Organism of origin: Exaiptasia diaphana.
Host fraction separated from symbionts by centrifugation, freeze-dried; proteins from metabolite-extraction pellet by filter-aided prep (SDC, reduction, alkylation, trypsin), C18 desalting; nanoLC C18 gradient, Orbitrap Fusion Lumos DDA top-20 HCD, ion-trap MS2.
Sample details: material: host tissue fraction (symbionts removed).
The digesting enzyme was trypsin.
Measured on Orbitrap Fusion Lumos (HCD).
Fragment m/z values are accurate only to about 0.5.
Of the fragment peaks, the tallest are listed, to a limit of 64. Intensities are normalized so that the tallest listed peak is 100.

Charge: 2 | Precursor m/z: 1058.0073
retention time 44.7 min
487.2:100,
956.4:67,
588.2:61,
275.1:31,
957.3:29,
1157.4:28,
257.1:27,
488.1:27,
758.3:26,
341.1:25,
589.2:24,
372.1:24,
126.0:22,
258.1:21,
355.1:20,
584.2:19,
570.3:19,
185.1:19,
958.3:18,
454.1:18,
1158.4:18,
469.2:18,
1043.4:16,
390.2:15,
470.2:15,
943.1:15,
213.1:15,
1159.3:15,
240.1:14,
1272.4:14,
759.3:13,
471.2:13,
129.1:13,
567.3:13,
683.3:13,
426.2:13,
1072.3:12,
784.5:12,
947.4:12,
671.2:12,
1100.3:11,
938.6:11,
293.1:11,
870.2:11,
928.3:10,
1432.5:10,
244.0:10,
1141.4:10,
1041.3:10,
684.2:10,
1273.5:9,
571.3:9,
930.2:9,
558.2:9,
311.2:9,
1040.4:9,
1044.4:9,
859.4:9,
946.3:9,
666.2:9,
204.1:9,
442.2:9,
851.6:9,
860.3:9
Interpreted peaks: a2 (185.1) | b2 (213.1) | y2-H2O (257.1) | y2 (275.1) | b3 (341.1) | y3-H2O (372.1) | y3 (390.2) | b4 (469.2) | y4 (487.2) | y4 isotope (488.1) | b5 (584.2) | y5 (588.2) | y5 isotope (589.2) | b6-NH3 (666.2) | b6 (683.3) | y7 (758.3) | y7 isotope (759.3) | y8 (859.4) | y9 (956.4) | y9 isotope (957.3) | y10 (1043.4) | y10 isotope (1044.4) | b10 (1072.3) | y11 (1100.3) | b11-H2O (1141.4) | y12 (1157.4) | y12 isotope (1158.4) | y13 (1272.4) | y13 isotope (1273.5) | y14 (1432.5)
Matches: {"IVQQDVC(+57.02)DGGSPTGITPDQK": "99%"}
Error: +2.4 ppm; Bond coverage: 16 of 19; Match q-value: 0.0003; Protein match: Uncharacterized protein (A0A913Y531); Protein positions: 537-556; Measured neutral mass: 2114.000 Da; Order not shown by the fragments: I1-V2, G14-I15, Q19-K20